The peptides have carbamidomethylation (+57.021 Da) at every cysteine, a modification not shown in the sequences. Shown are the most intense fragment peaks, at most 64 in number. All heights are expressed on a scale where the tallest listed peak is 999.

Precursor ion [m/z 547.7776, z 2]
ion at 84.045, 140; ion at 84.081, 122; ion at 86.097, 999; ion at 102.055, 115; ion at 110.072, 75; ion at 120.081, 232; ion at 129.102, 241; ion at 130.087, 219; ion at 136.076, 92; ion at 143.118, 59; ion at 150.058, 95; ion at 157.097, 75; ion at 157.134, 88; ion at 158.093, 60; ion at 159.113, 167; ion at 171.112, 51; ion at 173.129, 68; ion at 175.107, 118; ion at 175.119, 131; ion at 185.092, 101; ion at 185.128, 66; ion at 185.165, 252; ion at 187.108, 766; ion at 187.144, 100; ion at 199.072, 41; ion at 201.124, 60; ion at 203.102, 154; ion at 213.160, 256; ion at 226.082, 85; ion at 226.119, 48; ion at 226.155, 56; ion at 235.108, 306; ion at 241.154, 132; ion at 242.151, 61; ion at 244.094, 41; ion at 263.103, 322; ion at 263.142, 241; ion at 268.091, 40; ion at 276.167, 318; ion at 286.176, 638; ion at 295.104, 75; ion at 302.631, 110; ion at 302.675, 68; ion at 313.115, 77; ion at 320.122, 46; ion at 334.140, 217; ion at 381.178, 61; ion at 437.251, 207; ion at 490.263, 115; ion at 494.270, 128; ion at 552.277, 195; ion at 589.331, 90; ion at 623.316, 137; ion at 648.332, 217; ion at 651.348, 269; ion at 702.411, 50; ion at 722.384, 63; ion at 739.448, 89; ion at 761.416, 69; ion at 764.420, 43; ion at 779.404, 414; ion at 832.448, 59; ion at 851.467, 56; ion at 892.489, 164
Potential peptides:
#1 DFALVASDTR, 0.90
Modified residues: none | Formula: C47H75N13O17 | Precursor error: +0.2 ppm | Bond coverage: 6 of 9 | From protein: Proteasome prosome macropain subunit beta (EmuJ_000252500, A0A087W2C5) | Location: 20-29 | Protein's organism: Echinococcus multilocularis | Stretches of unproven order: V5-D8
Peak identities:
- 86.097: immonium L/I
- 120.081: immonium F
- 158.093: y1-NH3+
- 175.119: y1+
- 235.108: a2+
- 263.103: b2+
- 276.167: y2+
- 334.140: b3+
- 490.263: y9++
- 648.332: y6+
- 761.416: y7+
- 832.448: y8+
Probable second peptide in the scan: ENSLVDYVR [z=2] - b2+ 244.094, y3+ 437.251, y4+ 552.277, y5+ 651.348, y7+ 851.467

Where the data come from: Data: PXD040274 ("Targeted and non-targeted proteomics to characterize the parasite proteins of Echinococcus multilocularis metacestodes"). Material from Echinococcus multilocularis was analysed. Recorded for this sample: material: metacestode vesicle tissue; method: nanoLC C18, Q Exactive, data-dependent label-free. The sample was digested using trypsin. The technique used to fragment the peptides was HCD.